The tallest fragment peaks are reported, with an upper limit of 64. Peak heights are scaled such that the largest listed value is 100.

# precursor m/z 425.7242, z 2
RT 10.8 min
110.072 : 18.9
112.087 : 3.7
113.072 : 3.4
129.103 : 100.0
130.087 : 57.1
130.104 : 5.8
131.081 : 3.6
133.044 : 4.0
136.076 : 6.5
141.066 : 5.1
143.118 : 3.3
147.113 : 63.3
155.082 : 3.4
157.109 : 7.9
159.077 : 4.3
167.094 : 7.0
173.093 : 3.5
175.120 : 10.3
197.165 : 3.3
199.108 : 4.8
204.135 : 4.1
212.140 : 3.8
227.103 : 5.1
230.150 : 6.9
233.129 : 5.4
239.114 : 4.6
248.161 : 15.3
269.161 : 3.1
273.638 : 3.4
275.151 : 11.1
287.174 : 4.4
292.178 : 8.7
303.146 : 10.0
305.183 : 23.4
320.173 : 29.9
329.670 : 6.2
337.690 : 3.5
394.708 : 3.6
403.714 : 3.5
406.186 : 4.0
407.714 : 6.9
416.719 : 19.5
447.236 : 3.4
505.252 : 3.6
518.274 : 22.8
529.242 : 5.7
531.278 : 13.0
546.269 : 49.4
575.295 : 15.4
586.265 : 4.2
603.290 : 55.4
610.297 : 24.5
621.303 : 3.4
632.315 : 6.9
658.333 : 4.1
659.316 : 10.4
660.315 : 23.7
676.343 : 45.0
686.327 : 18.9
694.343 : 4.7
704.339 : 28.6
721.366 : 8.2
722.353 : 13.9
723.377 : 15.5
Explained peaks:
129.103,y1-H2O
147.113,y1
130.087,y1-NH3
603.290,b5
546.269,b4
676.343,a6
320.173,b2
704.339,b6
305.183,y3
518.274,a4
416.719,precursor-H2O(2+)
686.327,b6-H2O
575.295,a5
248.161,y2
531.278,y5
303.146,b2-NH3
292.178,a2
230.150,y2-H2O
136.076,Y immonium
130.104,y1-H2O iso1
529.242,b4-NH3
227.103,internal PE
141.066,internal GT-H2O
199.108,internal PE-CO
694.343,y6
287.174,y3-H2O
159.077,internal GT
586.265,b5-NH3
112.087,R-NH3 immonium
131.081,internal GT-CO
273.638,b4(2+)
Candidate: RYPEGTK
Posterior probability: 0.99
Monoisotopic mass: 849.4345 Da; Bonds covered: 5 of 6; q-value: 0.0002; Measured neutral mass: 849.434 Da; Residues whose order the peaks leave open: P3-E4

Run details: Protein digestion was performed with trypsin. Acquired on Orbitrap Fusion Lumos with HCD.